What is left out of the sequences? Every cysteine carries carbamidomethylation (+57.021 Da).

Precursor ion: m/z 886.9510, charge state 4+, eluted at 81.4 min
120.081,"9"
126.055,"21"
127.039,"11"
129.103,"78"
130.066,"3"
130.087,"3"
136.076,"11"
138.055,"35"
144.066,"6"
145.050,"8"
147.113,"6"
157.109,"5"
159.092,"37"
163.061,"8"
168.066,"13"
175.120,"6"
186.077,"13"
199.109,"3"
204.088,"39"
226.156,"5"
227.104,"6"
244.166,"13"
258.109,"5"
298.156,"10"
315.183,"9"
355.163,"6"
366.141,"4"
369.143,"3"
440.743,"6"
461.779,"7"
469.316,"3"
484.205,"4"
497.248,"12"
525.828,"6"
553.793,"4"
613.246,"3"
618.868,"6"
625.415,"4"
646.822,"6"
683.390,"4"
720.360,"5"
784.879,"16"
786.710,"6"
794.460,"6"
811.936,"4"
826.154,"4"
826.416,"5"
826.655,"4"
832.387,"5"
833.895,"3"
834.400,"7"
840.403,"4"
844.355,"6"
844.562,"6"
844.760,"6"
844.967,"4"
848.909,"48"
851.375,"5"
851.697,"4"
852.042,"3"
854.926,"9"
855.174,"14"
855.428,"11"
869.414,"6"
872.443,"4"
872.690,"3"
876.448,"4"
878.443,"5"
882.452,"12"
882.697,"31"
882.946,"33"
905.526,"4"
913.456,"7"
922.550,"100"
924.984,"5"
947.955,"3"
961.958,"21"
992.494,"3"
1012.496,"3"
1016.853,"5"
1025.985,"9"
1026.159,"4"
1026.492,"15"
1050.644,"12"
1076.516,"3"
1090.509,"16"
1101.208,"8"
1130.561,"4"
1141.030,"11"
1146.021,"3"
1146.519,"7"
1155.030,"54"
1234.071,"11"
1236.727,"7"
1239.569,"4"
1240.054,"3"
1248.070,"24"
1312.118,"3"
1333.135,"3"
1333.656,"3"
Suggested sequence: RPQDNLRPEGEFEQPEQEEWKPAERPKPK, probability 99%
Modifications: none
Molecular formula: C155H238N46O50
Calculated mass: 3543.7495 Da
Matched intensity: 65%
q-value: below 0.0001
Assigned peaks:
120.081  immonium F
129.103  y1-H2O
130.087  y1-NH3
147.113  y1
157.109  y4^3+
159.092  immonium W
199.109  PE-CO internal
226.156  y2-H2O
227.104  PE internal
244.166  y2
258.109  EQ internal
315.183  WK internal
355.163  EQP internal
440.743  b7^2+
461.779  y8^2+
469.316  y4
484.205  EQPE internal
497.248  b4
525.828  y9^2+
553.793  b9^2+
613.246  PEQEE internal
618.868  y10^2+
625.415  y5
646.822  b11^2+
683.390  y11^2+
720.360  b12^2+
784.879  b13^2+
811.936  y13^2+
832.387  b20^3+
840.403  b14-NH3^2+
848.909  b14^2+
882.452  p-H2O^4+
882.697  p-NH3^4+
882.946  p-NH3^4+ isotope
905.526  y8-NH3
922.550  y8
924.984  y15^2+
961.958  b16^2+
1016.853  y25^3+
1025.985  b17^2+
1026.159  b25^3+
1026.492  b17^2+ isotope
1050.644  y9
1090.509  b18^2+
1101.208  b27^3+
1146.021  b19-H2O^2+
1146.519  b19-NH3^2+
1155.030  b19^2+
1236.727  y10
1248.070  b20^2+
1312.118  b21^2+

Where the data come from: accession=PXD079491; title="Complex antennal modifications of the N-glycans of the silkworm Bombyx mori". Sample origin: Bombyx mori. Proteolysis was carried out with trypsin. These are HCD spectra acquired on Q Exactive HF.